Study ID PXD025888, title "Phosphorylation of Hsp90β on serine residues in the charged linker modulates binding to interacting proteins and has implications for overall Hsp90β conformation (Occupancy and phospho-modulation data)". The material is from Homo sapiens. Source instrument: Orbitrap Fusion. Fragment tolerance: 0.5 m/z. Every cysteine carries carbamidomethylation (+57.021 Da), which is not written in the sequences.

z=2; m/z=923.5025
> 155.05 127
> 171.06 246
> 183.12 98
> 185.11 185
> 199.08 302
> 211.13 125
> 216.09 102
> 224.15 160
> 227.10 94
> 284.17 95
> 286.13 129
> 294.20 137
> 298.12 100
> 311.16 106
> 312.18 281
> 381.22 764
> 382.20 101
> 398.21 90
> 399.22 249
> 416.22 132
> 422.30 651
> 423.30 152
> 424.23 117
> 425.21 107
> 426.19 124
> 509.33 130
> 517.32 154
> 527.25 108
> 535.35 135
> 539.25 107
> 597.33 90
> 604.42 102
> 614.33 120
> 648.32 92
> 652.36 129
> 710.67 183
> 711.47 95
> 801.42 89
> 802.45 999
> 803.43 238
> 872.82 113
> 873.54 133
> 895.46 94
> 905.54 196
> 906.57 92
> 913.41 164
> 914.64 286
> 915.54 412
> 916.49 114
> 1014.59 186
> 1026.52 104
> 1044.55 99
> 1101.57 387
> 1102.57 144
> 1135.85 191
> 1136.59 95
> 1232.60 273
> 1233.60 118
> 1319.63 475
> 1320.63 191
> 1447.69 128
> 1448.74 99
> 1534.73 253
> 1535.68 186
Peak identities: 155.05 -> y1 | 381.22 -> y3 | 517.32 -> y4 | 604.42 -> y5 | 802.45 -> y7 | 915.54 -> y8 | 1014.59 -> y9 | 1101.57 -> y10 | 1232.60 -> y11 | 1319.63 -> y12 | 1534.73 -> y14 | 199.08 -> b2 | 312.18 -> b3 | 399.22 -> b4 | 527.25 -> b5 | 614.33 -> b6 | 1044.55 -> b10 | 294.20 -> b3-H2O | 509.33 -> b5-H2O | 597.33 -> b6-NH3 | 913.41 -> b9-H2O | 1026.52 -> b10-H2O | 171.06 -> a2 | 284.17 -> y2 or a3 | 1447.69 -> y13 or b14-H2O | 914.64 -> prec-H2O^2 | 382.20 -> y3+i | 803.43 -> y7+i | 916.49 -> y8+i | 1102.57 -> y10+i | 1233.60 -> y11+i | 1320.63 -> y12+i | 1535.68 -> y14+i
Call: TPLSQSMSVLPTSK(+8.01)PEK(+8.01) - 99%
Modifications: a heavy SILAC label on K14 and a heavy SILAC label on K17 | Chemical formula: C67[13C]12H136N16[15N]4O27S | Theoretical neutral mass: 1844.9888 Da | Mass error: +0.9 ppm | Matched intensity: 64% | Protein: Rab11 family-interacting protein 1 (RAB11FIP1, Q6WKZ4) | Position in protein: 229-245 | Taxon: Homo sapiens | Order not shown by the fragments: T1-P2, P11-T12, P15-E16